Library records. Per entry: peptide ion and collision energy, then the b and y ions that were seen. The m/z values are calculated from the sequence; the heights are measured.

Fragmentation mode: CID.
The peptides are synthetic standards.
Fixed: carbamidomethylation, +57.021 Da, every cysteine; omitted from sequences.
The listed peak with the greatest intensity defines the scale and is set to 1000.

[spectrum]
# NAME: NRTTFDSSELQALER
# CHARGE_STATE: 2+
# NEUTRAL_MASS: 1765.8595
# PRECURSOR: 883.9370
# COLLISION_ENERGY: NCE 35
m/e  height  Ion
271.151  20  b2
417.246  10  y3
473.247  10  b4
488.283  30  y4
576.270  10  b10 2+
616.341  40  y5
620.315  20  b5
640.299  10  b11 2+
675.818  20  b12 2+
729.425  150  y6
732.360  10  b13 2+
735.342  790  b6
796.881  20  b14 2+
822.374  20  b7
826.916  20  y14 2+
858.468  30  y7
945.500  50  y8
1032.532  1000  y9
1038.449  120  b9
1147.559  90  y10
1151.533  40  b10
1279.591  50  b11
1294.627  40  y11
1350.628  40  b12
1395.675  60  y12
1463.713  30  b13
1496.723  70  y13
1592.755  110  b14

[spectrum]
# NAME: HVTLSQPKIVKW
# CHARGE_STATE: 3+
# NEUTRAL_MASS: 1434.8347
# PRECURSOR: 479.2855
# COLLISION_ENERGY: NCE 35
m/e  height  Ion
169.595  10  b3 2+
205.097  150  y1
216.634  20  y3 2+
226.137  40  b4 2+
237.135  290  b2
269.653  30  b5 2+
333.192  90  y2
338.182  30  b3
382.208  20  b7 2+
385.750  210  y6 2+
432.261  70  y3
446.256  40  b8 2+
449.779  20  y7 2+
451.266  150  b4
493.295  80  y8 2+
502.798  80  b9 2+
538.298  120  b5
545.345  100  y4
549.837  70  y9 2+
552.332  180  b10 2+
600.361  1000  y10 2+
616.380  480  b11 2+
649.895  370  y11 2+
666.357  180  b6
673.440  40  y5
770.492  140  y6
891.505  10  b8
985.583  30  y8
1004.589  20  b9
1103.657  40  b10

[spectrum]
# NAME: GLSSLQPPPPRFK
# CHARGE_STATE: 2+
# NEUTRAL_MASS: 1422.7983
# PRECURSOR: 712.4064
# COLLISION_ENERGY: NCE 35
m/e  height  Ion
419.750  60  y7 2+
458.261  50  b5
540.322  10  y9 2+
547.335  20  y4
583.838  30  y10 2+
586.320  70  b6
627.354  40  y11 2+
639.354  20  b12 2+
644.388  50  y5
683.372  30  b7
741.441  100  y6
780.425  10  b8
838.493  1000  y7
966.552  80  y8
1130.632  10  b11

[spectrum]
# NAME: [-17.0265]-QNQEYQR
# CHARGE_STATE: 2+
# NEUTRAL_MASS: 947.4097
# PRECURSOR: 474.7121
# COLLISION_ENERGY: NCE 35
m/e  height  Ion
175.119  120  y1
226.082  30  b2
303.178  240  y2
354.141  150  b3
362.175  60  y5 2+
419.196  30  y6 2+
466.241  1000  y3
483.183  150  b4
595.283  140  y4
646.247  220  b5
774.305  50  b6

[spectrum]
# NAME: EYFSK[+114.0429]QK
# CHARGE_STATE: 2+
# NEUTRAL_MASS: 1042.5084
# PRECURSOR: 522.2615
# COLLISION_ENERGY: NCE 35
m/e  height  Ion
275.171  390  y2
293.113  380  b2
376.208  730  y5 2+
385.179  60  b5 2+
440.182  320  b3
449.209  120  b6 2+
457.740  630  y6 2+
517.309  170  y3
604.341  940  y4
751.410  1000  y5
769.352  110  b5
897.410  110  b6
914.473  90  y6

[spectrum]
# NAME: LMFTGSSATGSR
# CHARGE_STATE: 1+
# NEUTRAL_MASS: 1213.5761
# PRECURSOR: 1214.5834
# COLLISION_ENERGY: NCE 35
m/e  height  Ion
392.200  20  b3
420.220  160  y4
491.257  420  y5
493.248  50  b4
550.269  100  b5
578.289  430  y6
637.301  110  b6
665.321  320  y7
722.343  640  y8
724.333  140  b7
795.371  250  b8
823.390  580  y9
896.418  230  b9
953.440  580  b10
970.459  1000  y10
1040.472  160  b11
1101.499  290  y11

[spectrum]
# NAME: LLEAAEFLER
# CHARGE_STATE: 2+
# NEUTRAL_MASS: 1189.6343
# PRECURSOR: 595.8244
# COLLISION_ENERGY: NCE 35
m/e  height  Ion
175.119  40  y1
227.175  250  b2
304.162  190  y2
347.182  10  y5 2+
356.218  130  b3
417.246  150  y3
418.219  30  y7 2+
427.255  150  b4
482.740  130  y8 2+
498.292  190  b5
539.282  60  y9 2+
564.314  390  y4
627.335  140  b6
693.357  400  y5
764.394  430  y6
774.403  100  b7
835.431  430  y7
887.487  180  b8
964.473  1000  y8
1016.530  80  b9
1077.557  30  y9

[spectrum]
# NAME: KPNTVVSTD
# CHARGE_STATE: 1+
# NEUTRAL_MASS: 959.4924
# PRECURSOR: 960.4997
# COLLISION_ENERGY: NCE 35
m/e  height  Ion
322.124  40  y3
340.198  20  b3
421.193  60  y4
441.246  40  b4
520.261  30  y5
540.314  390  b5
621.309  230  y6
639.382  1000  b6
726.414  350  b7
735.352  80  y7
827.462  710  b8
832.405  190  y8

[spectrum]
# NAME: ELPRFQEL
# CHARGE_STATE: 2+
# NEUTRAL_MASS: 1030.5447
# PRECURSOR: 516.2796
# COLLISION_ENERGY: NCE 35
m/e  height  Ion
243.134  620  b2
248.648  20  b4 2+
261.145  240  y2
322.182  60  b5 2+
340.187  20  b3
346.690  20  y5 2+
386.211  80  b6 2+
389.203  90  y3
395.216  840  y6 2+
450.732  480  b7 2+
451.758  280  y7 2+
496.288  60  b4
536.271  80  y4
643.356  40  b5
692.373  50  y5
771.415  240  b6
789.425  1000  y6
900.457  110  b7
902.509  10  y7

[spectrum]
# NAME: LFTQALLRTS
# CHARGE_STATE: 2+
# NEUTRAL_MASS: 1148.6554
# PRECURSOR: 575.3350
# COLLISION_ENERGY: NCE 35
m/e  height  Ion
207.098  150  y2
261.160  130  b2
362.207  60  b3
363.199  500  y3
445.259  180  y8 2+
472.290  520  b8 2+
476.283  360  y4
490.266  70  b4
518.793  150  y9 2+
522.814  1000  b9 2+
561.303  260  b5
589.367  260  y5
660.404  250  y6
674.387  180  b6
787.471  280  b7
788.462  220  y7
889.510  370  y8
943.572  680  b8
1036.579  20  y9
1044.620  20  b9

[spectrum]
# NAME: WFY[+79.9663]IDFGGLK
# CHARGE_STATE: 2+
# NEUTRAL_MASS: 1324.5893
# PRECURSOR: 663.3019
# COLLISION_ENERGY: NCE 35
m/e  height  Ion
260.197  20  y2
261.158  30  y5 2+
317.218  110  y3
334.155  100  b2
374.240  110  y4
375.213  20  y7 2+
521.308  290  y5
570.262  80  y9 2+
577.185  160  b3
636.335  190  y6
690.269  50  b4
749.419  270  y7
805.296  120  b5
952.364  20  b6
992.449  1000  y8
1009.386  20  b7
1066.407  10  b8
1139.517  210  y9
1179.491  50  b9